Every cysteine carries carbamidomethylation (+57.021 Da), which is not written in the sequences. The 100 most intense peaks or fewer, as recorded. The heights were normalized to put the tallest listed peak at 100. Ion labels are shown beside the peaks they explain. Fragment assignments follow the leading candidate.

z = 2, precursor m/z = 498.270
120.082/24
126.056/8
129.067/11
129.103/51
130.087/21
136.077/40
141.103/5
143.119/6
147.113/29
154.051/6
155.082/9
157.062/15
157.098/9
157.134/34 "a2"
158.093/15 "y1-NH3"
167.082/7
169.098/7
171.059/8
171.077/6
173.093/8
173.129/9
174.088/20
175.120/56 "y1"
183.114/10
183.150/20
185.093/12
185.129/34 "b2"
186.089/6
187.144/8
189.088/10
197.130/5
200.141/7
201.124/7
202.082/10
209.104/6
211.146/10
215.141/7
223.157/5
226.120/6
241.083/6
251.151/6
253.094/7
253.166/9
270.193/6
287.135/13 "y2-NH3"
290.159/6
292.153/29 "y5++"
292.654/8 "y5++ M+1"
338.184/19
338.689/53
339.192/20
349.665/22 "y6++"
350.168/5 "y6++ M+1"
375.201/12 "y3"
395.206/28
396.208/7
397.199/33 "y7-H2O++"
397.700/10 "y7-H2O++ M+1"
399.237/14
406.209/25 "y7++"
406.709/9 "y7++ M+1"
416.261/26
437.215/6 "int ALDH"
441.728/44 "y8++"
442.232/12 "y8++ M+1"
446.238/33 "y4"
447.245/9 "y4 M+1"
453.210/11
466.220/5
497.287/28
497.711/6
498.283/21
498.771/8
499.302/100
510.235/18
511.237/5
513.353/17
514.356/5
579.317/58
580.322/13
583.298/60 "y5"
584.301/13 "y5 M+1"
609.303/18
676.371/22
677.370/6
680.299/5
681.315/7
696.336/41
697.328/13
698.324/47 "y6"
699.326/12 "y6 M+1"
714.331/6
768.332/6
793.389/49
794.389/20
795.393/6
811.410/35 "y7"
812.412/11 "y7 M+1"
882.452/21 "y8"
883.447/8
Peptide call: IALDHAAER (firm)
Molecular formula: C42H70N14O14
Calculated mass: 994.5196 Da
Bond coverage: 7 of 8
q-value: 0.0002
Observed mass: 994.525 Da
Order not fixed by the main ion series: A7-E8

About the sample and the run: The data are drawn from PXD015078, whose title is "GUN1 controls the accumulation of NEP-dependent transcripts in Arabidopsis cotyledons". The material is from Arabidopsis thaliana. Proteins were cut into peptides with trypsin. Instrument for these spectra: Q Exactive.